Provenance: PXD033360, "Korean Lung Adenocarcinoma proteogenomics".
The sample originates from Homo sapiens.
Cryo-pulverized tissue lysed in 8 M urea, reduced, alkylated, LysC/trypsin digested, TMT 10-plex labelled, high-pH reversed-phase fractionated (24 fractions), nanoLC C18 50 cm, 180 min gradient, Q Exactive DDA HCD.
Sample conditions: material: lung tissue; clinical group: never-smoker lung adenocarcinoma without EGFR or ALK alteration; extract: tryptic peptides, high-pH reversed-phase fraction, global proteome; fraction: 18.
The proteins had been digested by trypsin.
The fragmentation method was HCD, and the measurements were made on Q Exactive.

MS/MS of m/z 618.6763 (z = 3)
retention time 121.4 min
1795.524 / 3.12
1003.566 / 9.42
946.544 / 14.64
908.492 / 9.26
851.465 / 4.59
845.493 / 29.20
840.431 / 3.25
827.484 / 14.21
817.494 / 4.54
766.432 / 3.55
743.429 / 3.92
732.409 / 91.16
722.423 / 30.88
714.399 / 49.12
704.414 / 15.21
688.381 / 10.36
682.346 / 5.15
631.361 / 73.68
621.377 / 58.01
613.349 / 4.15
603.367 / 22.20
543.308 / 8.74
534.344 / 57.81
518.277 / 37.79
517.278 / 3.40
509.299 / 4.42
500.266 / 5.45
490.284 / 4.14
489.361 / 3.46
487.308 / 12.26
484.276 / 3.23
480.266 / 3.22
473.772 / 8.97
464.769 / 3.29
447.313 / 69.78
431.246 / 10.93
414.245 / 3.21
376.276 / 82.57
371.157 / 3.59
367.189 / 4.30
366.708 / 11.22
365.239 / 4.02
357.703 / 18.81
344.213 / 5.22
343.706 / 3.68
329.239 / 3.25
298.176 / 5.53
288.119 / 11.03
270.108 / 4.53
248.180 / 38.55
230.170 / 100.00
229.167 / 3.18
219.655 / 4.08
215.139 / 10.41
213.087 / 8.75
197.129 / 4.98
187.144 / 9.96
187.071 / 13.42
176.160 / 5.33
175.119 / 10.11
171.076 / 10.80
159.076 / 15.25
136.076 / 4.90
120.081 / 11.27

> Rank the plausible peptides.
[TMT6plex]-NSSLTLTGETSSAK[TMT6plex]
Conf.: almost certain

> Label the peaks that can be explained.
159.076 int TG
187.071 int GE
187.144 int LT-CO
197.129 int LT-H2O
215.139 int LT
230.170 cleaved tag
270.108 int TGE-H2O
288.119 int TGE
344.213 b(1)
376.276 y(1)
431.246 b(2)
447.313 y(2)
490.284 a(3)
500.266 b(3)-H2O
518.277 b(3)
534.344 y(3)
603.367 y(4)-H2O
613.349 b(4)-H2O
621.377 y(4)
631.361 b(4)
704.414 y(5)-H2O
714.399 b(5)-H2O
722.423 y(5)
732.409 b(5)
817.494 a(6)
827.484 b(6)-H2O
845.493 b(6)
851.465 y(6)
908.492 y(7)
946.544 b(7)
1003.566 b(8)

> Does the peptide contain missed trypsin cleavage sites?
It has none.